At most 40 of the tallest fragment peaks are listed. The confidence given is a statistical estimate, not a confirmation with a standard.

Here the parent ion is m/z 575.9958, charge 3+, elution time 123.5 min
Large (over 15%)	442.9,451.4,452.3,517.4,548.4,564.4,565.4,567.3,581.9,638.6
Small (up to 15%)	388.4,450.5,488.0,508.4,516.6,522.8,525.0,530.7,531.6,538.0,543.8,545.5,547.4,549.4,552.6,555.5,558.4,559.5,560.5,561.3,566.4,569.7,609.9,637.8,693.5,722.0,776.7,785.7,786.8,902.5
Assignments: 451.4 (y_1 +K(+304.21)), 564.4 (y_2 +L), 693.5 (y_3 +E), 902.5 (b_6), 517.4 (b_7²⁺ +M), 581.9 (b_8²⁺ +E), 638.6 (b_9²⁺ +L), 442.9 (b_6-H2O²⁺), 508.4 (b_7-H2O²⁺), 452.3 (y_1+i), 565.4 (y_2+i)
First choice: (+304.21)-NPVESAMELK(+304.21) (firm, 99%)
Modifications: a TMTpro tag on the N-terminus and a TMTpro tag on K10
Molecular formula: C63[13C]14H130N14[15N]4O23S
Matched intensity: 63%
Protein: Cysteine-rich protein 2-binding protein (KAT14, Q9H8E8)
Location: 250-259
Protein's organism: Homo sapiens

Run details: Taxon: Homo sapiens. Conditions of this sample: strain: HEK293A; material: cells; extract: streptavidin pulldown of biotinylated proteins; multiplexed conditions: Galphaq(Q209L)-TurboID, Galphaq(wild type)-TurboID, TurboID-CaaX control. Enzyme used for proteolysis: trypsin. The fragmentation method was CID, and the measurements were made on Orbitrap Fusion. Fragment m/z values are accurate only to about 0.5.